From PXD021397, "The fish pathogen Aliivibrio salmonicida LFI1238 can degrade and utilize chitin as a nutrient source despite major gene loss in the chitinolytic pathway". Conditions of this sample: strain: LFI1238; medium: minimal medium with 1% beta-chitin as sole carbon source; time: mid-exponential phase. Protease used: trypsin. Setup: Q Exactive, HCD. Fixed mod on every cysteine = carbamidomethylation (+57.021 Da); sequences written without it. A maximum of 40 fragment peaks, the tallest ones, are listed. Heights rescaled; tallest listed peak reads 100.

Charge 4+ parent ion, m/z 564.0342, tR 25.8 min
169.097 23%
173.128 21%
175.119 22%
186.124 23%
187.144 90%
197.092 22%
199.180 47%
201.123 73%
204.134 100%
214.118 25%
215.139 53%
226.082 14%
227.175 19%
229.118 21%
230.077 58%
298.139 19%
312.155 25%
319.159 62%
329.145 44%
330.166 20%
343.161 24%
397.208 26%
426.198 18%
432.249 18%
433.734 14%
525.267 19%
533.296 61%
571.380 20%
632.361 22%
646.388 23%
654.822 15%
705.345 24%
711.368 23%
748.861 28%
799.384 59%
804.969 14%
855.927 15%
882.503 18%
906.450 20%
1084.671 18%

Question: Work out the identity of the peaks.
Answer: [(204.134, "y2 +GK"), (319.159, "y3 +D"), (432.249, "y4 +I"), (533.296, "y5 +T"), (632.361, "y6 +V"), (882.503, "y8 +HL"), (654.822, "y11(2+) +CEH"), (705.345, "y12(2+) +T"), (748.861, "y13(2+) +S"), (799.384, "y14(2+) +T"), (855.927, "y15(2+) +L"), (906.450, "y16(2+) +T"), (214.118, "b2 +VN"), (329.145, "b3 +D"), (197.092, "b2-NH3"), (525.267, "b5-H2O"), (186.124, "a2"), (173.128, "int(VT-CO)"), (187.144, "int(IT-CO)"), (201.123, "int(VT)"), (215.139, "int(IT)"), (229.118, "int(DI)"), (230.077, "int(ND)"), (312.155, "int(DIT-H2O)"), (330.166, "int(DIT)"), (343.161, "int(NDI)")]

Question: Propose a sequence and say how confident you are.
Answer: VNDITLTSTCEHHLVTIDGK (0.99)